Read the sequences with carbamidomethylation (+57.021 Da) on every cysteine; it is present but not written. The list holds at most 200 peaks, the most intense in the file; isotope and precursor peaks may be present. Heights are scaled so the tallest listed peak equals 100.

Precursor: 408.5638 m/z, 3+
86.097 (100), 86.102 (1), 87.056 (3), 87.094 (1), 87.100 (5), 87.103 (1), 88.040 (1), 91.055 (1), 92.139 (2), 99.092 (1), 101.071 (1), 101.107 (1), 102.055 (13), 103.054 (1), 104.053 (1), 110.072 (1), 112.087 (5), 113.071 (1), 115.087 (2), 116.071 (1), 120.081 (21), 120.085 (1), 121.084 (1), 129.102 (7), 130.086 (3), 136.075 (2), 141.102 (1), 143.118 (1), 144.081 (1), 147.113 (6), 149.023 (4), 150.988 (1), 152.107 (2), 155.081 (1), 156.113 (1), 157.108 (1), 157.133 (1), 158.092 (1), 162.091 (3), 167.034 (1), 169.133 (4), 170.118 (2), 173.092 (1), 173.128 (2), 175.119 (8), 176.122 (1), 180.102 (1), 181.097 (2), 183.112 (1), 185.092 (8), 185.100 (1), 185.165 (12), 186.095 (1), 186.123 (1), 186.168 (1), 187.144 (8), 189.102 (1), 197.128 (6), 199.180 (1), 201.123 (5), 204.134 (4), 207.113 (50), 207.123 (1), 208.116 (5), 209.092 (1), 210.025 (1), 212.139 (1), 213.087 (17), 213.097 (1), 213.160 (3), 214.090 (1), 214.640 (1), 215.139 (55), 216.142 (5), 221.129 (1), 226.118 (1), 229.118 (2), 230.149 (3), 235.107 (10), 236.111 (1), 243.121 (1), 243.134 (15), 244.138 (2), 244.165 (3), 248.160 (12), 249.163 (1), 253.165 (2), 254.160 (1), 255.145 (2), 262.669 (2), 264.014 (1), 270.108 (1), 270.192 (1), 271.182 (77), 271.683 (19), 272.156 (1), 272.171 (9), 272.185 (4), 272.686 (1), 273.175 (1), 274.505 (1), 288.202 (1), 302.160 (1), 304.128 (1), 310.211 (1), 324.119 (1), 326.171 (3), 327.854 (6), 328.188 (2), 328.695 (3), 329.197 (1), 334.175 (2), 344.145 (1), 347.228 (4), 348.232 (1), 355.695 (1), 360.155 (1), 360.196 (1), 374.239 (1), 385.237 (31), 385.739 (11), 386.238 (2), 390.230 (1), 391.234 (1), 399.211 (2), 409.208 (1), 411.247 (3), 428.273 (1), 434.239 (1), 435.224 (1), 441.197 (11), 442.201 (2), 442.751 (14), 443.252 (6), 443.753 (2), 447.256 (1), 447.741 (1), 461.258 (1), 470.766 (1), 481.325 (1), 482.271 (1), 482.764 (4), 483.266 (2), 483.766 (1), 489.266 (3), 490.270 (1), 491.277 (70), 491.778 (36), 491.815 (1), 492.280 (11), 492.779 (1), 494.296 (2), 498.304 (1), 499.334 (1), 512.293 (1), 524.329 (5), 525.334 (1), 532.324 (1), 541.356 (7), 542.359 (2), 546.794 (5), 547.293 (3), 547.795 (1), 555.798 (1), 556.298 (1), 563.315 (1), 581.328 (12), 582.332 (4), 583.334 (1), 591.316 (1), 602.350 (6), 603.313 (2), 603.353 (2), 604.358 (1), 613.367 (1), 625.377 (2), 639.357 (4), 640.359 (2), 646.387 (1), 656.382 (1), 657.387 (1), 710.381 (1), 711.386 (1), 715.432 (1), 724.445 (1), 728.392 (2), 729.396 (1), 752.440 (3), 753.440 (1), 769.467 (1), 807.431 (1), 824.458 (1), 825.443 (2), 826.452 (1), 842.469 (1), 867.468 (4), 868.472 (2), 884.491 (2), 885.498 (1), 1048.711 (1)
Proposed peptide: LEPDLDLRPR 99%
PTMs: none; Calculated mass: 1222.6670 Da; Intensity explained: 69%; Bonds covered: 9 of 9; From protein: DUF2225 domain-containing protein (RIL182_02824, C7GGI5); Protein's organism: Roseburia intestinalis; Observed mass: 1222.670 Da; Order taken from the database: none
Ion assignments:
y1 175.12
y2 272.17
y3 428.27
y3²⁺ 214.64
y4 541.36
y4²⁺ 271.18
y5 656.38
y5²⁺ 328.70
y6 769.47
y6²⁺ 385.24
y7 884.49
y7²⁺ 442.75
y8²⁺ 491.28
y8³⁺ 327.85
y9²⁺ 555.80
b2 243.13
y1-H2O 157.11
y1-NH3 158.09
y2-H2O 254.16
y2-NH3 255.15
y3-NH3 411.25
y4-NH3 524.33
y4-NH3²⁺ 262.67
y5-NH3 639.36
y6-NH3 752.44
y7-NH3 867.47
y7-NH3²⁺ 434.24
y8-H2O²⁺ 482.27
y8-NH3²⁺ 482.76
y9-H2O²⁺ 546.79
a2 215.14
int PD-CO 185.09
int DL-CO 201.12
int PD 213.09
int DL 229.12
int LR 270.19
int PDL 326.17
int DLD 344.15
int PDLD 441.20
int LDLR 498.30
int PDLDLR 710.38
immonium L/I 86.10
immonium D 88.04
immonium E 102.06
immonium R-NH3 112.09
y1 M+1 176.12
int PD-CO M+1 186.10
int PD M+1 214.09
a2 M+1 216.14
b2 M+1 244.14
y4²⁺ M+1 271.68
y4²⁺ M+2 272.19
y4²⁺ M+3 272.69
y2 M+1 273.18
y8³⁺ M+1 328.19
y5²⁺ M+1 329.20
y6²⁺ M+1 385.74
y6²⁺ M+2 386.24
int PDLD M+1 442.20
y7²⁺ M+1 443.25
y7²⁺ M+2 443.75
y8-NH3²⁺ M+1 483.27
y8-NH3²⁺ M+2 483.77
y8²⁺ M+1 491.78
y8²⁺ M+2 492.28
y8²⁺ M+3 492.78
y4-NH3 M+1 525.33
y4 M+1 542.36
y9-H2O²⁺ M+1 547.29
y9-H2O²⁺ M+2 547.80
y9²⁺ M+1 556.30
y5-NH3 M+1 640.36
y5 M+1 657.39
int PDLDLR M+1 711.39
y6-NH3 M+1 753.44
y7-NH3 M+1 868.47
y7 M+1 885.50
Another precursor seems to contribute: SFSFVTK [z=2] - y1 147.11, b2 235.11, y2 248.16, y3 347.23, y4 494.30, y5 581.33, y6 728.39

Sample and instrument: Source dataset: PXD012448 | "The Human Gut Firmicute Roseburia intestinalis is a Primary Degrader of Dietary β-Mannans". The sample was obtained from Roseburia intestinalis L1-82. Peptides were generated by digestion with trypsin. The instrument in this experiment was Q Exactive; ions were fragmented by HCD.